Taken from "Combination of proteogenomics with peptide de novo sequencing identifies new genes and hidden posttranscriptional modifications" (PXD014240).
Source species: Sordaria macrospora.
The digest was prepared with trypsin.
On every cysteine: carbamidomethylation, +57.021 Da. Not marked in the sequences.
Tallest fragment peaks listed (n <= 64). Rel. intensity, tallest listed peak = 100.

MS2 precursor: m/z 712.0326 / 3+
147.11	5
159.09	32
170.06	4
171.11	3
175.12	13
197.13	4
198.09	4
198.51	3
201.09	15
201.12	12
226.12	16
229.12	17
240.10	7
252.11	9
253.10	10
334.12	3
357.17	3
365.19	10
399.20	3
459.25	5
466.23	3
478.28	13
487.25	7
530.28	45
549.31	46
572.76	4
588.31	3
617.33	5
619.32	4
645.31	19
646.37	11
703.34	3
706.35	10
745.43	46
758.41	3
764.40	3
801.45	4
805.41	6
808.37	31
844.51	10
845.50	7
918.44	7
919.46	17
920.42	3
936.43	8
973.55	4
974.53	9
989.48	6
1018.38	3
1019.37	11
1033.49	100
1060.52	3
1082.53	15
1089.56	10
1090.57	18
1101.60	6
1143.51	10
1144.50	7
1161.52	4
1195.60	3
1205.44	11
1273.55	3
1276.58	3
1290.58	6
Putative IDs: {"HNLIAPVVEQPQYN(+0.98)AFHR": "confident, 99%"}
Precursor mass error: +0.2 ppm; Explained intensity: 62%; Source protein: NADP-dependent oxidoreductase domain-containing protein (SMACR_00541, A0A8S8ZX50); Location: 237-254; Species: Sordaria macrospora; Neutral mass: 2133.076 Da
Explained peaks: y8 at 1033.49, b7 at 745.43, b5 at 549.31, y4 at 530.28, y6 at 808.37, y5 at 645.31, VE internal at 229.12, QP internal at 226.12, b4 at 478.28, y1 at 175.12, VE-CO internal at 201.12, b6 at 646.37, b8 at 844.51, b3 at 365.19, precursor-NH3³⁺ at 706.35, b2 at 252.11, y7 at 936.43, y10 at 1290.58, b10 at 1101.60, y3 at 459.25, b9 at 973.55, PV internal at 197.13, y9-NH3²⁺ at 572.76, y10-NH3 at 1273.55, VEQ internal at 357.17